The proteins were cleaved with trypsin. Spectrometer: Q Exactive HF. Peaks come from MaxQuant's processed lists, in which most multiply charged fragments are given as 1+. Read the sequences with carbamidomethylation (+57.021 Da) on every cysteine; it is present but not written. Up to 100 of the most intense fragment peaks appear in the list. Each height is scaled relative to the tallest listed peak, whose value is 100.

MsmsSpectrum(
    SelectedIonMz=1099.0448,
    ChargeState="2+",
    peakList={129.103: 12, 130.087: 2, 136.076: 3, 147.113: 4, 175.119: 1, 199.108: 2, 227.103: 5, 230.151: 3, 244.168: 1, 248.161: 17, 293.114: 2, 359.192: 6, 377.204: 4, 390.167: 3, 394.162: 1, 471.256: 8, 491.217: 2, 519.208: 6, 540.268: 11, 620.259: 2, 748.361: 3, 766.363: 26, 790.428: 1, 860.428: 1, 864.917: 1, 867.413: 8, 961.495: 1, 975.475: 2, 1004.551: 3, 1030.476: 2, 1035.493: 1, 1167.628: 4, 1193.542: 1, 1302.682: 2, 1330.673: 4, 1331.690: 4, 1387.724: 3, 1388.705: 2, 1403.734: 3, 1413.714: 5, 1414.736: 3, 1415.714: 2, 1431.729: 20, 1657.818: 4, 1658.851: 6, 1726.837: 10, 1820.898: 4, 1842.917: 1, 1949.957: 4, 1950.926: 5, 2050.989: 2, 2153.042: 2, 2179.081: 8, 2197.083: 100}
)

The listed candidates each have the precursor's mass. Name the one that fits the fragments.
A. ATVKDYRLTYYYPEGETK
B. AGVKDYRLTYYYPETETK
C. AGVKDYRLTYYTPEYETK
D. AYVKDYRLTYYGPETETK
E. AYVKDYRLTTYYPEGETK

(C)

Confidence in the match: almost certain
Peak labels: y1 147.113, y2 248.161, y3 377.204, y4 540.268, y6 766.363, y7 867.413, y8 1030.476, y9 1193.542, y13 1726.837, b5 471.256, b7 790.428, b9 1004.551, b10 1167.628, b11 1330.673, b12 1431.729, b14 1657.818, b15 1820.898, b16 1949.957, b16²⁺ 975.475, b17 2050.989, y1-H2O 129.103, y1-NH3 130.087, y2-H2O 230.151, y3-H2O 359.192, y6-H2O 748.361, b12-H2O 1413.714, a11 1302.682, a12 1403.734, precursor 2197.083, internal TP 199.108, internal PE 227.103, internal EY 293.114, internal PEY 390.167, internal YET 394.162, internal YTPE 491.217, internal PEYE 519.208, internal PEYET 620.259, immonium Y 136.076